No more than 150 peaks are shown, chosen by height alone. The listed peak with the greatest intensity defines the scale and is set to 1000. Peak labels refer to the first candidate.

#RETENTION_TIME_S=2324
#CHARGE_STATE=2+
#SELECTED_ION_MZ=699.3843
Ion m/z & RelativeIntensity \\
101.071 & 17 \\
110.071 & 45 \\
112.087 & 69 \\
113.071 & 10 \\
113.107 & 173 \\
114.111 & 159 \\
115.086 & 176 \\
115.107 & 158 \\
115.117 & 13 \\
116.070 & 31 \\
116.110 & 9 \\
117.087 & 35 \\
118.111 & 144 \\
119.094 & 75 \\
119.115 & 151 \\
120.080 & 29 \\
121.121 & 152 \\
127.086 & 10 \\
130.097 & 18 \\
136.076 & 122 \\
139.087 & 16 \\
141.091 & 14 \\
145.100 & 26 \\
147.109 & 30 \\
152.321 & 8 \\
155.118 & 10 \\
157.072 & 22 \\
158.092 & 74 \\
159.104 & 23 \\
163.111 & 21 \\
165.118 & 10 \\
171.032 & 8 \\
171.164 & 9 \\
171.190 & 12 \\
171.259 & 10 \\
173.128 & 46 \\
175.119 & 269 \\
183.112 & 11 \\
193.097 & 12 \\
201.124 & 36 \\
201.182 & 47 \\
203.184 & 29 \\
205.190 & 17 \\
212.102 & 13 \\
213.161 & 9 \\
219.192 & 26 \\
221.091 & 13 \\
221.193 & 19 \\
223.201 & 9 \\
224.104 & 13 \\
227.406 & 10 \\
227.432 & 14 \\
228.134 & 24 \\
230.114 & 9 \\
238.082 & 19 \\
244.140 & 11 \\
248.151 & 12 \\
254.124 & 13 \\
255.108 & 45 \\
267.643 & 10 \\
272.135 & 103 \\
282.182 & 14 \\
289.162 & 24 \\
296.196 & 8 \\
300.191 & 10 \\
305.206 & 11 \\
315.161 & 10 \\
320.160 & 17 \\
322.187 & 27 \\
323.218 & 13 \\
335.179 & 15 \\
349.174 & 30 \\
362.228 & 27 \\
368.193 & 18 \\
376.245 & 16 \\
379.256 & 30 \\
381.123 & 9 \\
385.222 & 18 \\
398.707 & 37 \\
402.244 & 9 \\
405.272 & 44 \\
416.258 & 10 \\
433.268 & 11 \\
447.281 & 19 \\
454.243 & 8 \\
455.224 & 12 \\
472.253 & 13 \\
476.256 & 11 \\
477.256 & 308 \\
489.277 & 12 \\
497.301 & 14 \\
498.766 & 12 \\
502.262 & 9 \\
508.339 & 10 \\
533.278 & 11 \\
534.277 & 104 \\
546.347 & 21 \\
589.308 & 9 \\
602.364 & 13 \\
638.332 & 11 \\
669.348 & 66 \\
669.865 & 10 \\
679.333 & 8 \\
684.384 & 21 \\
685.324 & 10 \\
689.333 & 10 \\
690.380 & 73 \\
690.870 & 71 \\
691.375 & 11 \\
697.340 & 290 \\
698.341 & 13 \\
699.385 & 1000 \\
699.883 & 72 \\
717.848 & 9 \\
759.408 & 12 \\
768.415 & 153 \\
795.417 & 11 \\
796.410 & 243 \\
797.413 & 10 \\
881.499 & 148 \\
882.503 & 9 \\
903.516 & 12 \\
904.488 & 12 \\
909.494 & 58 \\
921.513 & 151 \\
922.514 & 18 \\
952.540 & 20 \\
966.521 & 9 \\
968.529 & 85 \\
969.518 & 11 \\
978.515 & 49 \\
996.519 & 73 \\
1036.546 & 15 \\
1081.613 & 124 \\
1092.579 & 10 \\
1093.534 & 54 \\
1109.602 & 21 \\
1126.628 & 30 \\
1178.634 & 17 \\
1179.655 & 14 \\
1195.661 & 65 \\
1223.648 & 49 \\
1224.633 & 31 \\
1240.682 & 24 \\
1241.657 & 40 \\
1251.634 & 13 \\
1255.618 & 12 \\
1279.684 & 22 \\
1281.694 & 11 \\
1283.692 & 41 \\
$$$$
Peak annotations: 175.119 = y1, 289.162 = y2, 402.244 = y3, 489.277 = y4, 602.364 = y5, 921.513 = y8, 477.256 = b1, 534.277 = b2, 697.340 = b3, 796.410 = b4, 909.494 = b5, 996.519 = b6, 1109.602 = b7, 1223.648 = b8, 158.092 = y1-17, 272.135 = y2-17, 385.222 = y3-17, 472.253 = y4-17, 903.516 = y8-18, 904.488 = y8-17, 679.333 = b3-18, 978.515 = b6-18, 669.348 = a3, 768.415 = a4, 881.499 = a5, 968.529 = a6, 1081.613 = a7, 1195.661 = a8, 690.380 = precursor-18^2+, 690.870 = precursor-17^2+, 699.385 = precursor^2+, 173.128 = internal LS-28, 183.112 = internal LS-18, 193.097 = internal GY-28, 201.124 = internal LS, 213.161 = internal VL, 221.091 = internal GY, 228.134 = internal LN, 282.182 = internal VLS-18, 300.191 = internal VLS, 320.160 = internal GYV, 112.087 = Imm-R-17, 136.076 = Imm-Y, 113.107 = reporter ion, 114.111 = reporter ion, 115.107 = reporter ion, 115.117 = reporter ion, 116.110 = reporter ion, 118.111 = reporter ion, 119.115 = reporter ion, 121.121 = reporter ion, 691.375 = precursor-17^2+ isotope, 698.341 = b3 isotope, 699.883 = precursor^2+ isotope, 797.413 = b4 isotope, 882.503 = a5 isotope, 922.514 = y8 isotope
Proposed peptides:
1. [iTRAQ8plex]-D[Carbamidomethyl]GYVLSLNR (confidence 0.90)
Modifications: an iTRAQ 8-plex tag on the N-terminus and carbamidomethylation on D1
Elemental formula: C54[13C]7H100N17[15N]O19
Theoretical neutral mass: 1396.7617 Da
Error: -5.5 ppm
Matched intensity: 73%
Bonds covered: 8 of 8
From protein: Cystatin fetuin-B-type domain-containing protein (A0A8C2P8C7)
Organism: Capra hircus
Residues the ladder does not order: none

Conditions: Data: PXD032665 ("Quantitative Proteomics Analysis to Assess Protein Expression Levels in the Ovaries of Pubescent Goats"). Source species: Capra hircus. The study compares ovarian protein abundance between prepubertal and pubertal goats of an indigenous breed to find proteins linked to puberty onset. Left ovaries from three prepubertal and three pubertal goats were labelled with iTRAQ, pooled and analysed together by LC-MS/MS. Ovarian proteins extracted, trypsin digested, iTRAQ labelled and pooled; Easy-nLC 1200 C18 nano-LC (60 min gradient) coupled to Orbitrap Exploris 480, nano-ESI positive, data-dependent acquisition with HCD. Conditions of this sample: strain: Anhui white goat; material: ovary; itraq mix: prepubertal and pubertal ovaries. Enzyme used for proteolysis: trypsin.